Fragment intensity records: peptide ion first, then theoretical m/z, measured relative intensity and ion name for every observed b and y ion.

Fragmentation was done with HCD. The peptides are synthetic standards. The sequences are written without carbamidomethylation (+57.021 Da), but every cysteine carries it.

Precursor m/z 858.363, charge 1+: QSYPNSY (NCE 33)
182.081   3 [y1], 216.098   17 [b2],
269.113   7 [y2], 379.161   17 [b3],
383.156   13 [y3], 480.209   100 [y4],
590.257   2 [b5], 643.272   21 [y5],
677.289   2 [b6]

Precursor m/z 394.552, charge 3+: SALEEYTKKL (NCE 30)
132.102   18 [y1], 159.076   100 [b2],
260.197   68 [y2], 388.292   43 [y3],
391.226   18 [y6^2], 455.748   57 [y7^2],
489.340   39 [y4], 512.290   75 [y8^2],
652.403   50 [y5], 781.445   82 [y6],
910.488   79 [y7]

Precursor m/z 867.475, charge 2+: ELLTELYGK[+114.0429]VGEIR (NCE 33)
175.119   9 [y1], 243.134   40 [b2],
288.203   16 [y2], 356.218   12 [b3],
417.246   4 [y3], 457.266   11 [b4],
474.267   27 [y4], 518.283   3 [y8^2],
573.336   23 [y5], 574.825   4 [y9^2],
586.308   12 [b5], 689.870   5 [y11^2],
699.392   7 [b6], 815.473   11 [y6],
872.495   89 [y7], 1035.558   100 [y8],
1148.642   59 [y9], 1277.685   36 [y10],
1378.733   45 [y11], 1491.817   7 [y12]

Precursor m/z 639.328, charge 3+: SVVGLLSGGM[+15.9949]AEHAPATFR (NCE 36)
175.119   15 [y1], 187.108   76 [b2],
286.176   8 [b3], 322.187   6 [y2],
343.198   16 [b4], 400.214   9 [y7^2],
423.235   5 [y3], 456.282   3 [b5],
464.735   2 [y8^2], 494.272   5 [y4],
500.254   6 [y9^2], 573.772   3 [y10^2],
591.325   100 [y5], 602.282   6 [y11^2],
630.793   17 [y12^2], 662.362   54 [y6],
674.309   37 [y13^2], 730.851   19 [y14^2],
787.393   2 [y15^2], 799.421   50 [y7],
815.904   7 [y16^2], 865.438   1 [y17^2],
928.464   18 [y8], 999.501   16 [y9],
1146.536   1 [y10], 1260.579   3 [y12],
1347.611   4 [y13]

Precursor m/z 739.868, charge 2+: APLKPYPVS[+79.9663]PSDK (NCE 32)
147.113   19 [y1], 169.097   90 [b2],
262.140   11 [y2], 282.181   73 [b3],
349.172   6 [y3], 410.276   57 [b4],
446.225   63 [y4], 507.329   6 [b5],
599.281   11 [y10^2], 613.223   8 [y5],
670.392   30 [b6], 704.350   10 [y12^2],
809.344   37 [y7], 866.513   7 [b8],
1069.460   100 [y9], 1197.555   9 [y10],
1310.639   7 [y11], 1332.624   5 [b12]

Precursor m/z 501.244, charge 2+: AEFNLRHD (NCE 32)
134.045   2 [y1], 201.087   52 [b2],
271.104   16 [y2], 327.670   6 [y5^2],
348.155   3 [b3], 401.204   58 [y6^2],
427.205   20 [y3], 434.725   3 [b7^2],
462.198   3 [b4], 465.725   22 [y7^2],
540.289   30 [y4], 654.332   68 [y5],
731.383   14 [b6], 801.400   100 [y6],
930.443   7 [y7]